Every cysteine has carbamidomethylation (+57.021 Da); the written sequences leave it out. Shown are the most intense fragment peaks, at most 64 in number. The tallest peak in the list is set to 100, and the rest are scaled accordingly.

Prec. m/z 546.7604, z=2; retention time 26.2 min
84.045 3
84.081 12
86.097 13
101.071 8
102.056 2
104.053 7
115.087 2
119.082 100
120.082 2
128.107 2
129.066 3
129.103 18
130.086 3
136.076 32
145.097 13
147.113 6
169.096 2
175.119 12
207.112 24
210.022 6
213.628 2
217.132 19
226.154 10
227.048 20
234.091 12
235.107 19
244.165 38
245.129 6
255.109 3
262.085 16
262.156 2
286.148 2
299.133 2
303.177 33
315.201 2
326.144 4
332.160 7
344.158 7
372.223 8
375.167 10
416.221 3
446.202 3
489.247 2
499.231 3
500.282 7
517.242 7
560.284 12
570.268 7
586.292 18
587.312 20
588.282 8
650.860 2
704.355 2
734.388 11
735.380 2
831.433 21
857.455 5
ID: TCPFSGAGAPK
Est. probability: 0.99
Modified residues: only the fixed ones
Chemical formula: C47H73N13O15S
Intensity explained: 32%
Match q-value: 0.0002
Neutral mass: 1091.506 Da
Residues the ladder does not order: T1-C2, G6-A7
Peak assignments:
| m/z | ion |
|---|---|
| 84.081 | imm. K-NH3 |
| 120.082 | imm. F |
| 129.103 | y1-H2O |
| 130.086 | y1-NH3 |
| 147.113 | y1 |
| 226.154 | y2-H2O |
| 234.091 | a2 |
| 244.165 | y2 |
| 262.085 | b2 |
| 315.201 | y3 |
| 332.160 | int PFS |
| 372.223 | y4 |
| 416.221 | y9^2 |
| 500.282 | y6 |
| 517.242 | int PFSGAG |
| 587.312 | y7 |
| 734.388 | y8 |
| 831.433 | y9 |

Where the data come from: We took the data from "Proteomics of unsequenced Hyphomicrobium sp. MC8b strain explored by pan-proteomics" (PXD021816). In terms of species, the sample is from Hyphomicrobium sp. MC8b. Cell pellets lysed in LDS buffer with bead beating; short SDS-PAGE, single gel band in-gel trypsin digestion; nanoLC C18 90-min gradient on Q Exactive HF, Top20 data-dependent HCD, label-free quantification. The sample: strain: MC8b; material: cells; medium: mineral minimal medium; time: exponential phase; genome: PRJEB40967. Protease for the digest: trypsin. Measurements were performed with Q Exactive HF as the instrument.